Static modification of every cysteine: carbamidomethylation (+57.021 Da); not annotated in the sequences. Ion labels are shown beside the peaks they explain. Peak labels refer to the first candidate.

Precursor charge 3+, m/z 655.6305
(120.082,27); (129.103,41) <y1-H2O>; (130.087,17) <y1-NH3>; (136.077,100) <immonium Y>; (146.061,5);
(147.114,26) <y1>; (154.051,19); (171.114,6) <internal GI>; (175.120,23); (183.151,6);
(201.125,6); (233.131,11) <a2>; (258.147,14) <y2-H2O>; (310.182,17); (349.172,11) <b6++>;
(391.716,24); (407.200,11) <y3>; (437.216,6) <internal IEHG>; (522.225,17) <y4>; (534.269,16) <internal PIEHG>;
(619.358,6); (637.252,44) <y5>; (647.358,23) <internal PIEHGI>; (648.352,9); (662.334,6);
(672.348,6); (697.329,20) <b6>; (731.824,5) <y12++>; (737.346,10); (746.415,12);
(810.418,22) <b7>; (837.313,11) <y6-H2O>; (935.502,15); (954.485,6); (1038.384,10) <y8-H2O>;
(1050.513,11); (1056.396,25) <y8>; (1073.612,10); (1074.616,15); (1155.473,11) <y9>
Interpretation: YPIEHGIVSNW[+31.9898]DDMEK
Probability correct: 0.90
Could also be: n/a
Modifications: dioxidation on W11; Chemical formula: C86H125N21O30S; Calculated mass: 1963.8622 Da; Precursor error: +3.8 ppm; Explained intensity: 66%; Bond coverage: 8 of 15; Observed mass: 1963.870 Da; Residues the ladder does not order: Y1-E4, H5-G6, S9-W11, M14-E15

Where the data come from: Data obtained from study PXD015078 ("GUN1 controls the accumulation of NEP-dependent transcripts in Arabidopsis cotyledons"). Sample from Arabidopsis thaliana. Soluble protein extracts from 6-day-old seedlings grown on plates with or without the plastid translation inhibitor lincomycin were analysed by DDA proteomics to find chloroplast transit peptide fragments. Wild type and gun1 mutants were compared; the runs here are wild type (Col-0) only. Sample details: strain: Col-0; genotype: wild type; material: seedlings (cotyledons); treatment: lincomycin; time: 6 days after sowing; extract: soluble protein fraction. Cleavage enzyme: trypsin. The instrument used was Q Exactive.